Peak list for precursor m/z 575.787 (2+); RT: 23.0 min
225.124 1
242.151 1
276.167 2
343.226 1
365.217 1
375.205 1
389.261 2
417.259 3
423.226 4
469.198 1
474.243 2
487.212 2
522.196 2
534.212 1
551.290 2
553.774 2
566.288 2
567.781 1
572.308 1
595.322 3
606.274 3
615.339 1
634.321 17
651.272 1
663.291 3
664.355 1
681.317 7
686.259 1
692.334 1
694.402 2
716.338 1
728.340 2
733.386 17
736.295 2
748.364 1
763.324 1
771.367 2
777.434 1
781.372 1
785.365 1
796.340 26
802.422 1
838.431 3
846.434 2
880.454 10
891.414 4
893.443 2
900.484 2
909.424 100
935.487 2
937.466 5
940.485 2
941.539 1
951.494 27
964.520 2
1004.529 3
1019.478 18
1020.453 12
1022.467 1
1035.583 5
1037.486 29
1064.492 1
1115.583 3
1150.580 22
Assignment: IQLDEEFEK (0.99)
Chemical formula: C51H79N11O19 | Calculated mass: 1149.5554 Da | Bond coverage: 5 of 8 | Precursor neutral mass: 1149.559 Da | Order not shown by the fragments: F7-K9
Fragment ions: {"909.424": "y7", "1037.486": "y8", "796.340": "y6", "1019.478": "y8-H2O", "1020.453": "y8-NH3", "681.317": "y5", "423.226": "y3", "891.414": "y7-H2O", "242.151": "b2", "225.124": "b2-NH3"}

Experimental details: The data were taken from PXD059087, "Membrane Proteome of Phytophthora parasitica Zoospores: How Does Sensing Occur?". Species: Phytophthora nicotianae. Recorded for this sample: material: zoospore flagella membrane fraction; time: zoospore stage; medium: V8 liquid medium, then 2% water agar for 7 days, zoospores released in water; extract: membrane-enriched (Mem-PER), SDS-PAGE gel band in-gel tryptic digest. Digest: trypsin. Instrument: timsTOF Pro.